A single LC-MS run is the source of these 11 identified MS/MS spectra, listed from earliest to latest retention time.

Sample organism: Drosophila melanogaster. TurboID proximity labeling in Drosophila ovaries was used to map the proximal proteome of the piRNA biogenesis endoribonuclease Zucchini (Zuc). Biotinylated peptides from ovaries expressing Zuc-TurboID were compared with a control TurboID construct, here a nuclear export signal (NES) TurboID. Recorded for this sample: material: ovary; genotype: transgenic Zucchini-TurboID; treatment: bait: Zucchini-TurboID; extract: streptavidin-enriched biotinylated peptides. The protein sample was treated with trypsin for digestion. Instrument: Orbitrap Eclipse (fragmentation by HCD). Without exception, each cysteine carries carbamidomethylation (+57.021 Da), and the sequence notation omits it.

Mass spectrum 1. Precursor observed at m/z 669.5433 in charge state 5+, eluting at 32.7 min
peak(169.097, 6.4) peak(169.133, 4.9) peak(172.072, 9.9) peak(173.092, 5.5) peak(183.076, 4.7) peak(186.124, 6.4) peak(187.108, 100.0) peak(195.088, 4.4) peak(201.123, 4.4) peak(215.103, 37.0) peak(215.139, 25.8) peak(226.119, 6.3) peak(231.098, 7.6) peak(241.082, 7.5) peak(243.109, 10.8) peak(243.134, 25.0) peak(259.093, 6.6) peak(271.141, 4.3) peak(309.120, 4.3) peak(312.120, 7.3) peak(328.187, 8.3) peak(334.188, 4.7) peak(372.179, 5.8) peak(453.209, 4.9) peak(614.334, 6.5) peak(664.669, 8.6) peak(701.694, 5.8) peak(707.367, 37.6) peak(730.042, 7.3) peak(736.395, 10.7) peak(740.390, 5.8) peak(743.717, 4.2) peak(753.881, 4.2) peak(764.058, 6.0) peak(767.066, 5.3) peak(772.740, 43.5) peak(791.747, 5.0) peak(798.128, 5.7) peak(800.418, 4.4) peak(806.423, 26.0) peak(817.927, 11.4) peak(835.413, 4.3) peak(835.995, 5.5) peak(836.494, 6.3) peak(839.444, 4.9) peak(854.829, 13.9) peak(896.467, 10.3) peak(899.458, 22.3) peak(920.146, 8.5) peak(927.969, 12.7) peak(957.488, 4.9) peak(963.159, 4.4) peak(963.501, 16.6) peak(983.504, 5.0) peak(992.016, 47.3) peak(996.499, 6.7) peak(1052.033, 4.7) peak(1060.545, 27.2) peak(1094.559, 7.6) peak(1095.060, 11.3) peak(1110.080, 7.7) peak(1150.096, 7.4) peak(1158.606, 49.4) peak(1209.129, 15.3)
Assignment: DVLEEAGNVTPVHGKYYMLASQYYRRVGK [firm]
Marked peaks: int(GN) (172.07) | y2-H2O (186.12) | a2 (187.11) | int(HG) (195.09) | int(VT) (201.12) | b2 (215.10) | int(LE-CO) (215.14) | int(EE-CO) (231.10) | int(EE-H2O) (241.08) | int(AGN) (243.11) | int(LE) (243.13) | int(EE) (259.09) | int(GNV) (271.14) | b3 (328.19) | int(PVH) (334.19) | int(LEE) (372.18) | y10++ (614.33) | y17+++ (707.37) | y12++ (736.40) | y18+++ (740.39) | y19+++ (772.74) | y20+++ (806.42) | y13++ (817.93) | y21+++ (839.44) | y23+++ (896.47) | y14++ (899.46) | y24+++ (920.15) | y25+++ (963.16) | y15++ (963.50) | y16-NH3++ (983.50) | y16++ (992.02) | y17-NH3++ (1052.03) | y17++ (1060.55) | y18++ (1110.08) | y19-NH3++ (1150.10) | y19++ (1158.61) | y20++ (1209.13)

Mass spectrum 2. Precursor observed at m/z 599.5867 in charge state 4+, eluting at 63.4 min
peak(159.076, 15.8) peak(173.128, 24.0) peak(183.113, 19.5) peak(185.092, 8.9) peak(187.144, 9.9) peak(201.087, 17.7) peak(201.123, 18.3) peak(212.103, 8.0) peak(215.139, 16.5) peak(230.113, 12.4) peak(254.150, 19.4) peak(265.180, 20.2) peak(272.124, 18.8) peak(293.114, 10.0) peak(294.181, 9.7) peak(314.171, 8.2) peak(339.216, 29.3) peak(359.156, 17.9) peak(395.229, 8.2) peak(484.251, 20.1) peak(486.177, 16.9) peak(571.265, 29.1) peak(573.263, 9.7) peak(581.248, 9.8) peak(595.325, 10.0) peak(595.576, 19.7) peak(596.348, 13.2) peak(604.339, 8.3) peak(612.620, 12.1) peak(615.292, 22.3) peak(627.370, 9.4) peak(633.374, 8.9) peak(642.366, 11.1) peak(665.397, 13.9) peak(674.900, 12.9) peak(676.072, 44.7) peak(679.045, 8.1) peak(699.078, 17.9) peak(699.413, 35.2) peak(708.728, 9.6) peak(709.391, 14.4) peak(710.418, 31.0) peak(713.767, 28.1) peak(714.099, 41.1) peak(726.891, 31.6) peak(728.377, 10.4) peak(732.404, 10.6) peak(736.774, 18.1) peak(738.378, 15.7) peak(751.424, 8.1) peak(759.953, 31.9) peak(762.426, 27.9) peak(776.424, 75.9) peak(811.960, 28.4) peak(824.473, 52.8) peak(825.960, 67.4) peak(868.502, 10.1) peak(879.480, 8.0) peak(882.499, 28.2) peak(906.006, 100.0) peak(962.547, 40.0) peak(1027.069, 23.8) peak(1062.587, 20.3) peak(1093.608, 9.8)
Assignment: LSAAEIYEVALRLKESGVATFK [firm]
Marked peaks: a2 (173.13) | b2-H2O (183.11) | b2 (201.12) | int(SAA-H2O) (212.10) | int(SAA) (230.11) | b3-H2O (254.15) | int(AAE) (272.12) | y2 (294.18) | int(AEI) (314.17) | int(SAAE) (359.16) | y3 (395.23) | prec-NH3++++ (595.33) | prec-NH3++++ isotope (595.58) | y16+++ (604.34) | y12++ (674.90) | y19+++ (708.73) | y7 (709.39) | y13++ (710.42) | y20+++ (732.40) | y14++ (759.95) | y15++ (824.47) | y16++ (906.01) | y17++ (962.55) | y18++ (1027.07) | y19++ (1062.59)

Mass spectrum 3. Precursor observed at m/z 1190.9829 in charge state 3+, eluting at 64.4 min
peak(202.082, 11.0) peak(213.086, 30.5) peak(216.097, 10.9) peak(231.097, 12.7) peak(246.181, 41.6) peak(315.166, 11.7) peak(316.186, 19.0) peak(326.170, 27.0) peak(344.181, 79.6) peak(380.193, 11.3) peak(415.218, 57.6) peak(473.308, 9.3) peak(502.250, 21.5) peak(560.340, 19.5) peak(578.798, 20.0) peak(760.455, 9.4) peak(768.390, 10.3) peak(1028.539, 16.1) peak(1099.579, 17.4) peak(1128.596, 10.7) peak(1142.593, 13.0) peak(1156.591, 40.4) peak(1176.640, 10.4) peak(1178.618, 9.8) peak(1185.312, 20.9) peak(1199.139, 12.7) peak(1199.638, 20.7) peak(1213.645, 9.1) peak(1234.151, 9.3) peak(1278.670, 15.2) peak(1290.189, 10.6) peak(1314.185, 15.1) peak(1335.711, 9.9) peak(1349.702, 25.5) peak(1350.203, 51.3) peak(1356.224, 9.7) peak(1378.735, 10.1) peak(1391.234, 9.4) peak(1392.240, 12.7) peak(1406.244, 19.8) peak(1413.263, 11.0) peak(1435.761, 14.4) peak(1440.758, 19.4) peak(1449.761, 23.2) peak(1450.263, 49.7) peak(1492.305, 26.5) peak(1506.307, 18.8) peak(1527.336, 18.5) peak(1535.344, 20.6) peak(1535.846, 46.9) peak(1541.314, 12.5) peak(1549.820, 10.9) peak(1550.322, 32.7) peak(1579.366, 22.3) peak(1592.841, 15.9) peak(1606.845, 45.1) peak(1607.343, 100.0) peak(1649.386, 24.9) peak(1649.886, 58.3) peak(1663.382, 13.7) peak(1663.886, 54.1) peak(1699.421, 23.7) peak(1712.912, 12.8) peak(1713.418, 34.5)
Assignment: [Acetyl]-STLASPLSIAGTRQSGASVRTQNVMAALSISNIVK [good]
Marked peaks: int(SN) (202.08) | b2-H2O (213.09) | int(QS) (216.10) | b2 (231.10) | y2 (246.18) | int(ISN) (315.17) | a3 (316.19) | b3-H2O (326.17) | b3 (344.18) | b4 (415.22) | y4 (473.31) | b5 (502.25) | y5 (560.34) | y7 (760.46) | prec-NH3+++ (1185.31) | b25++ (1278.67) | b26++ (1314.19) | b27++ (1349.70) | b27++ isotope (1350.20) | b28++ (1406.24) | b29-H2O++ (1440.76) | b29++ (1449.76) | b29++ isotope (1450.26) | b30++ (1506.31) | y30++ (1535.34) | y30++ isotope (1535.85) | b31-NH3++ (1541.31) | b31++ (1549.82) | b31++ isotope (1550.32) | b32++ (1606.85) | b32++ isotope (1607.34) | b33++ (1663.38) | b34++ (1712.91) | b34++ isotope (1713.42)

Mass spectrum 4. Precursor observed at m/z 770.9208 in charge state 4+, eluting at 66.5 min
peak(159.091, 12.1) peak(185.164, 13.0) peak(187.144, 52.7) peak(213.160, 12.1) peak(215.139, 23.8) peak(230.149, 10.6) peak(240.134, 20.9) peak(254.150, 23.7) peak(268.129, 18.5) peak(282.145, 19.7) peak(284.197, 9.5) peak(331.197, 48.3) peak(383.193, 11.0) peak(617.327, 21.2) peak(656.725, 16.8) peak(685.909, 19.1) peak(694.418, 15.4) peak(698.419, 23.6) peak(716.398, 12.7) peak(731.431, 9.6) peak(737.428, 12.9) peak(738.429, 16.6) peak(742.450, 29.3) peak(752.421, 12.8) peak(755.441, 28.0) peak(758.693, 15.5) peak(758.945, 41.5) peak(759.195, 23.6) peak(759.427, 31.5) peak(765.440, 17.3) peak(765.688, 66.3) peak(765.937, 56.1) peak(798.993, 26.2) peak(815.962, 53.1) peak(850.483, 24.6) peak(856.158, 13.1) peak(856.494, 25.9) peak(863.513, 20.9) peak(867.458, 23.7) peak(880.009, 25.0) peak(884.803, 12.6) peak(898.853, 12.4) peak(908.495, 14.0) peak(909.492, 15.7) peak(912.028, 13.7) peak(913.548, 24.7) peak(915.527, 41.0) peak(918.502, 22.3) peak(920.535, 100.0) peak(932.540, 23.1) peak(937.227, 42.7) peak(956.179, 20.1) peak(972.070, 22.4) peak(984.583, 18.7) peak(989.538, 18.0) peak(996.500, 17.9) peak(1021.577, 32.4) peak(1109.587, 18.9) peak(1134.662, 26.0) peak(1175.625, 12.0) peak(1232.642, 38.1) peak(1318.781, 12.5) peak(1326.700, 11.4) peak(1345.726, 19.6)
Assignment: TITLGSAGKTFSVTGWKIGWAYGPAELIR [good]
Marked peaks: immonium W (159.09) | a2 (187.14) | b2 (215.14) | y6 (698.42) | y7 (755.44) | y25+++ (884.80) | y16++ (909.49) | y8 (918.50) | y27+++ (956.18) | y9 (989.54) | y10 (1175.63) | y11 (1232.64) | y25++ (1326.70) | y12 (1345.73)

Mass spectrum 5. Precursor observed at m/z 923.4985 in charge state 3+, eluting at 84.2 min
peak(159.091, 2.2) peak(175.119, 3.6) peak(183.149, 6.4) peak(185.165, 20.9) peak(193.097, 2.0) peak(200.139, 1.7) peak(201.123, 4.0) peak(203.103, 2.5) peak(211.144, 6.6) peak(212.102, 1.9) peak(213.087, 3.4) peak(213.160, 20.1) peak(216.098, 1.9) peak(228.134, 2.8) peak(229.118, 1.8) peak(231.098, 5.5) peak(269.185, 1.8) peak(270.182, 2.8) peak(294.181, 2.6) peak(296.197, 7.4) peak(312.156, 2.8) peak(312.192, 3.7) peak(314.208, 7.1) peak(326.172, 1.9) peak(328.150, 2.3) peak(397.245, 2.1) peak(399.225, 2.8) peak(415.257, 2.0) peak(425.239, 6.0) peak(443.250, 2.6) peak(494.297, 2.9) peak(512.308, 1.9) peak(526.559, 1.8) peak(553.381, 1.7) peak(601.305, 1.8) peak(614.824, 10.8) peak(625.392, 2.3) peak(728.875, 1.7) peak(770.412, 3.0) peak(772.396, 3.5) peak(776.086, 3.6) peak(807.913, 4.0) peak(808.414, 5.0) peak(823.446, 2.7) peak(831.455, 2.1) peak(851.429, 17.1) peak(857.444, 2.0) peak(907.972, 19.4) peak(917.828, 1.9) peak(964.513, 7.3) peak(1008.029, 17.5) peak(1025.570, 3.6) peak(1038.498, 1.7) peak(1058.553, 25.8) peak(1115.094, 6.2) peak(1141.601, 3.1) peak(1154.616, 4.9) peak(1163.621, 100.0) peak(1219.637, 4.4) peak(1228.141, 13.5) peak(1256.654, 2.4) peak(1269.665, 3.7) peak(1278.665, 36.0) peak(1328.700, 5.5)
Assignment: IVTEPLTSLLSASIDAYVSQRFTTR [firm]
Marked peaks: y1 (175.12) | int(PL-CO) (183.15) | a2 (185.17) | int(VT) (201.12) | int(TT) (203.10) | int(PL) (211.14) | int(TE-H2O) (213.09) | b2 (213.16) | int(SQ) (216.10) | int(ID) (229.12) | int(TE) (231.10) | int(PLT-H2O) (294.18) | b3-H2O (296.20) | int(PLT) (312.19) | b3 (314.21) | int(TEP) (328.15) | int(PLTS) (399.23) | a4 (415.26) | b4-H2O (425.24) | b4 (443.25) | int(PLTSL) (512.31) | y10++ (614.82) | int(PLTSLL) (625.39) | y12++ (728.88) | y13++ (772.40) | y14++ (807.91) | y14++ isotope (808.41) | b8-H2O (823.45) | y15++ (851.43) | y16++ (907.97) | prec-NH3+++ (917.83) | y17++ (964.51) | y18++ (1008.03) | y19++ (1058.55) | y20++ (1115.09) | y21-H2O++ (1154.62) | y21++ (1163.62) | y22-NH3++ (1219.64) | y22++ (1228.14) | y23-H2O++ (1269.67) | y23++ (1278.67)

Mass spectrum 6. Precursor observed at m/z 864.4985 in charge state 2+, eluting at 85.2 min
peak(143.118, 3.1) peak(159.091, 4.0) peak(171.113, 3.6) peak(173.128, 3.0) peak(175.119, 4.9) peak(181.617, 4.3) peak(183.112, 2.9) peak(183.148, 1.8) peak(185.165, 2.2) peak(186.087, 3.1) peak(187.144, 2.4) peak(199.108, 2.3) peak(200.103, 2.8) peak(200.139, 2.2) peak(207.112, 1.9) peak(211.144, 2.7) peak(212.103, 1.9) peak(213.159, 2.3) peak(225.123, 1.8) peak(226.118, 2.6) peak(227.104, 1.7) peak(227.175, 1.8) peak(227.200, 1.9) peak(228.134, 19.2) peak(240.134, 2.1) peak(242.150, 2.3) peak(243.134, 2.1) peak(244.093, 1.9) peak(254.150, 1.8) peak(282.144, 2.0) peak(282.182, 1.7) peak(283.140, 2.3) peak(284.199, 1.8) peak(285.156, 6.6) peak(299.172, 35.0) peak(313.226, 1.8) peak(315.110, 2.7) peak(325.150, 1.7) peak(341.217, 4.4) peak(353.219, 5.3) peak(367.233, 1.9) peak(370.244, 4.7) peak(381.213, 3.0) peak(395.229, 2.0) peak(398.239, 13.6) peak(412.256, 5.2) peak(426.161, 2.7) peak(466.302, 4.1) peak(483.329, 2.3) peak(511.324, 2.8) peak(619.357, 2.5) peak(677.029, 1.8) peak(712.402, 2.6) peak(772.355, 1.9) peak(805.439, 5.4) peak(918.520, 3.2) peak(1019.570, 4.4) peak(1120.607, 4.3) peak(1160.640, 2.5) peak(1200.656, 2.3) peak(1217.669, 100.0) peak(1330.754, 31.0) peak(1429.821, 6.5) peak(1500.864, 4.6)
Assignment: LNAVLPTTLWIMSLR [firm]
Marked peaks: int(AV-CO) (143.12) | immonium W (159.09) | int(AV) (171.11) | y1 (175.12) | int(LP-CO) (183.15) | int(VL-CO) (185.17) | int(NA) (186.09) | int(PT) (199.11) | a2 (200.14) | int(LP) (211.14) | int(VL) (213.16) | b2 (228.13) | b3-NH3 (282.14) | int(AVL) (284.20) | int(NAV) (285.16) | b3 (299.17) | a4 (370.24) | b4-NH3 (381.21) | b4 (398.24) | a5 (483.33) | b5 (511.32) | y5 (619.36) | int(PTTLWI) (712.40) | y6 (805.44) | y7 (918.52) | y8 (1019.57) | y9 (1120.61) | y10 (1217.67) | y11 (1330.75) | y12 (1429.82) | y13 (1500.86)

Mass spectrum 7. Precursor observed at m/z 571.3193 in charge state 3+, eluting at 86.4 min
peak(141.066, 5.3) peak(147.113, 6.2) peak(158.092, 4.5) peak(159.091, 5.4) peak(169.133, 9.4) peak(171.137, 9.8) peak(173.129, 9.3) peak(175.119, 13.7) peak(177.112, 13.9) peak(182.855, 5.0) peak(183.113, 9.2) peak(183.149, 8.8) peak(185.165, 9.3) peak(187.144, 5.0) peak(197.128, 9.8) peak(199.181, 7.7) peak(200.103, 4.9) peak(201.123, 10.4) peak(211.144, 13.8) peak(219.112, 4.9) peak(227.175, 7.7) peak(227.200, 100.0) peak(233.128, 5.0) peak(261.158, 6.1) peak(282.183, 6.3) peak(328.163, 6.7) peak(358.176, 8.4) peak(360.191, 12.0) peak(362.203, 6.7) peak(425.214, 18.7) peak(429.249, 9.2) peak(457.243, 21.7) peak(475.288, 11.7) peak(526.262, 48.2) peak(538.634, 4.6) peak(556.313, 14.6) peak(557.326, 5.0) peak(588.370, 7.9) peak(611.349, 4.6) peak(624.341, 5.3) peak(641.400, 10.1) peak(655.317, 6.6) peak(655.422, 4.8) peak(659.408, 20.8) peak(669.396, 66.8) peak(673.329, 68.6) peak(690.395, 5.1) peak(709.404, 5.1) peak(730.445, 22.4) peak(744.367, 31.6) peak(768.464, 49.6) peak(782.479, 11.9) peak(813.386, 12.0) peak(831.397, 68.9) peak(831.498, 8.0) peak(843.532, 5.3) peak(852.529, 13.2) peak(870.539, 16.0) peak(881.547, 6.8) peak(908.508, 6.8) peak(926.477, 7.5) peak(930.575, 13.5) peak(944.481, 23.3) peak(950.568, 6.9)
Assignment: VPPYVLVLSAFTSYR [firm]
Marked peaks: y1-NH3 (158.09) | a2 (169.13) | int(LS-CO) (173.13) | y1 (175.12) | int(LS-H2O) (183.11) | b2 (197.13) | int(LS) (201.12) | int(AF) (219.11) | y5-H2O++ (328.16) | int(PPY) (358.18) | int(PYV) (360.19) | y3 (425.21) | a4 (429.25) | b4 (457.24) | y4 (526.26) | b5 (556.31) | a6 (641.40) | y5-H2O (655.32) | b6 (669.40) | y5 (673.33) | y6 (744.37) | b7 (768.46) | y7-H2O (813.39) | y7 (831.40) | b8 (881.55) | y8-H2O (926.48) | y8 (944.48) | b9-H2O (950.57)
Further peaks fit a co-eluting peptide: ILKPLFASIAALITNK, charge 3, m/z 571.69; its peaks: y1 (147.11) | b2 (227.18) | y2 (261.16) | y3 (362.20) | y4 (475.29) | y5 (588.37) | y6 (659.41) | y7 (730.45) | y8 (843.53) | b8 (870.54)

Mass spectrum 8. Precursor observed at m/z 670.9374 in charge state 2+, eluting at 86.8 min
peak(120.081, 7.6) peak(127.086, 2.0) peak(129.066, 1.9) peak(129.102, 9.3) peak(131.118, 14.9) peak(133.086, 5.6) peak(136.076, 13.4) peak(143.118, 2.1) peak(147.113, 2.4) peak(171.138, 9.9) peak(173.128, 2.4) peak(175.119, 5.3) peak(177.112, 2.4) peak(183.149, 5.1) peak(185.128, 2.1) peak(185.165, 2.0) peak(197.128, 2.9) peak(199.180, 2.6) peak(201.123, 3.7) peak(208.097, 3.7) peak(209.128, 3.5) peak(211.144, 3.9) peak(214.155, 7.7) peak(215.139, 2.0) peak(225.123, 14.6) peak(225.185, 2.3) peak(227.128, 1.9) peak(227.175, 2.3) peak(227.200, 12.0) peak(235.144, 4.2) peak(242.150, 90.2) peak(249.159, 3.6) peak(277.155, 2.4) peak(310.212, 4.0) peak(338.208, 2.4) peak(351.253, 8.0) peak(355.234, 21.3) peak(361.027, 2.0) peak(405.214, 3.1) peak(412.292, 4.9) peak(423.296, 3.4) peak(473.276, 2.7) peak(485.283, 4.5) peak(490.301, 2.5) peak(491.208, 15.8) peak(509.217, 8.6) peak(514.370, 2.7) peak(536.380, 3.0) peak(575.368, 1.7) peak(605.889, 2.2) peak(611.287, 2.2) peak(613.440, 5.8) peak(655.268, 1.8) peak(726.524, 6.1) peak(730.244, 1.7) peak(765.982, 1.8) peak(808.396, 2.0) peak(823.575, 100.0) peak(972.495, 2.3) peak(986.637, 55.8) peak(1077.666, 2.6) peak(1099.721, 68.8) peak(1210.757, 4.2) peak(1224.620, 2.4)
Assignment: LQIYPIVLLLR [firm]
Marked peaks: immonium Y (136.08) | y1 (175.12) | int(PI-CO) (183.15) | int(LL-CO) (199.18) | int(PI) (211.14) | a2 (214.16) | b2-NH3 (225.12) | int(LL) (227.18) | b2 (242.15) | int(IY-CO) (249.16) | int(IY) (277.16) | int(PIV) (310.21) | b3-NH3 (338.21) | b3 (355.23) | int(QIY) (405.21) | y7++ (412.29) | int(PIVL) (423.30) | int(YPIV) (473.28) | y4 (514.37) | int(PIVLL) (536.38) | y5 (613.44) | y6 (726.52) | y7 (823.58) | y8 (986.64) | y9 (1099.72) | y10-NH3 (1210.76)

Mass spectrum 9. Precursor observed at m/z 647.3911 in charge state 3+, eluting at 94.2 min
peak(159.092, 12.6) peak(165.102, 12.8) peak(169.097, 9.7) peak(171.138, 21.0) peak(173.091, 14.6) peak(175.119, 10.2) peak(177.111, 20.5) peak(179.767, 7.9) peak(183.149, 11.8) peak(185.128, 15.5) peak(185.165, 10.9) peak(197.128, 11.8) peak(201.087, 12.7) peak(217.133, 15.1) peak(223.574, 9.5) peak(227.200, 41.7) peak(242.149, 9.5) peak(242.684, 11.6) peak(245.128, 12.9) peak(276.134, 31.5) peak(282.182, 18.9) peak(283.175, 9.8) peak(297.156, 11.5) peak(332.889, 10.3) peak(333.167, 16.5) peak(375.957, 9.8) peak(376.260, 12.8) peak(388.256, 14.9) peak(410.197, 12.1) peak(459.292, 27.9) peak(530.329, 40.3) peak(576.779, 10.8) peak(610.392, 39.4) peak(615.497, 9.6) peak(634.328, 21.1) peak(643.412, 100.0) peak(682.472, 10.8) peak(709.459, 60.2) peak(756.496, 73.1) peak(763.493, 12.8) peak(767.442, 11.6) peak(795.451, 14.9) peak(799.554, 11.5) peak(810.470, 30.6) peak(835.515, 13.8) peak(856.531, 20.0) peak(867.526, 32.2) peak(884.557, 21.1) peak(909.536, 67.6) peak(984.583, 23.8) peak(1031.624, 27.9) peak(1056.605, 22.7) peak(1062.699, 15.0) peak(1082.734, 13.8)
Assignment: AEPKLVTAVFQILAAQLK [firm]
Marked peaks: a2 (173.09) | int(LA) (185.13) | b2 (201.09) | int(QI) (242.15) | int(FQ) (276.13) | y3 (388.26) | y4 (459.29) | y5 (530.33) | int(PKLVTA) (610.39) | y6 (643.41) | y7 (756.50) | b8 (810.47) | y8-NH3 (867.53) | y8 (884.56) | b9 (909.54) | y9 (1031.62) | b10 (1056.61)

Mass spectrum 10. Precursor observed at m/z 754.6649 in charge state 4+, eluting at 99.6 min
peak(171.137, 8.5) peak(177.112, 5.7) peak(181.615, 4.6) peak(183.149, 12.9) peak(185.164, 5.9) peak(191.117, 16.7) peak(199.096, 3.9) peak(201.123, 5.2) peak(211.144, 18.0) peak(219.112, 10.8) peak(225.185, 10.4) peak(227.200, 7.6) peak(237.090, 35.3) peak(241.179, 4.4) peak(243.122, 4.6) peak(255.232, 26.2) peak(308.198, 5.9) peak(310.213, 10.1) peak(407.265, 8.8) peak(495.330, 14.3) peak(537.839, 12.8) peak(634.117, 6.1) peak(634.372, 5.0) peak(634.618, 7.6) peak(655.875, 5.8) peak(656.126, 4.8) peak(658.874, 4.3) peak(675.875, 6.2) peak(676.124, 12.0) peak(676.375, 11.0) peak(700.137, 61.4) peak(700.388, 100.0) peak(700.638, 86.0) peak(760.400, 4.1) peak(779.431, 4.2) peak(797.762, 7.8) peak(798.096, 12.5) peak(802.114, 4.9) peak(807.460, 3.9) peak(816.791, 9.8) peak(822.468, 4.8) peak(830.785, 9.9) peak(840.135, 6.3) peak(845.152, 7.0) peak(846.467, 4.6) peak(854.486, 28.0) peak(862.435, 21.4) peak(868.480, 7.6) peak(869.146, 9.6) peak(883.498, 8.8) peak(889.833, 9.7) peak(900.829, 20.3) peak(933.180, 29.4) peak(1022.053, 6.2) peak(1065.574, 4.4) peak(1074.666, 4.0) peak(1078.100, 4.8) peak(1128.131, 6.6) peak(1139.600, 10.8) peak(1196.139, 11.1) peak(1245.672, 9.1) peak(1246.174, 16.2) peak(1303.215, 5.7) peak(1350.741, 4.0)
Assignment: FAPPLVINETQMRESIDIIRKTILSM [good]
Marked peaks: a2 (191.12) | b2 (219.11) | y2 (237.09) | int(PPL) (308.20) | int(PLV) (310.21) | int(PPLV) (407.27) | y9++ (537.84) | y23++++ (675.88) | y23++++ isotope (676.12) | y23++++ 2nd isotope (676.38) | y24++++ (700.14) | y24++++ isotope (700.39) | y24++++ 2nd isotope (700.64) | y20+++ (797.76) | y20+++ isotope (798.10) | y21+++ (830.79) | y22+++ (868.48) | y23+++ (900.83) | y24+++ (933.18) | y9 (1074.67) | y19++ (1139.60) | y20++ (1196.14) | y21++ (1245.67) | y21++ isotope (1246.17) | y23++ (1350.74)

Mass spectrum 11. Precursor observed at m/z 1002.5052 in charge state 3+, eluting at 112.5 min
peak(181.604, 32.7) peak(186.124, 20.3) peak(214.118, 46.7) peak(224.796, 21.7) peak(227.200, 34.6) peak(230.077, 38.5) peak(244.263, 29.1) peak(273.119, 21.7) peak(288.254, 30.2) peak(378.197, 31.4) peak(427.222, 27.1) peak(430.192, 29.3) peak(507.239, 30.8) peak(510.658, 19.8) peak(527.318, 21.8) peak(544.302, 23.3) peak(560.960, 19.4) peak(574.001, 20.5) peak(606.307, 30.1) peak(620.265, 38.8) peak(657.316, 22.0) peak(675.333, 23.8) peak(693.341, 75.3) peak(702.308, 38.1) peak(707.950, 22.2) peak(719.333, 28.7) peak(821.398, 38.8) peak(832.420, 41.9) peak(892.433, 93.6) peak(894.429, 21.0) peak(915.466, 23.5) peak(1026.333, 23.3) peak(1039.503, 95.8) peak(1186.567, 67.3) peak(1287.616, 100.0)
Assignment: VNYENVIVTEITETLTFFAQSVESGSK [firm]
Marked peaks: a2 (186.12) | b2 (214.12) | y4 (378.20) | y5 (507.24) | y6 (606.31) | b5 (620.27) | y7-H2O (675.33) | y7 (693.34) | b6-NH3 (702.31) | b6 (719.33) | y8 (821.40) | b7 (832.42) | y9 (892.43) | y10 (1039.50) | y11 (1186.57) | y12 (1287.62)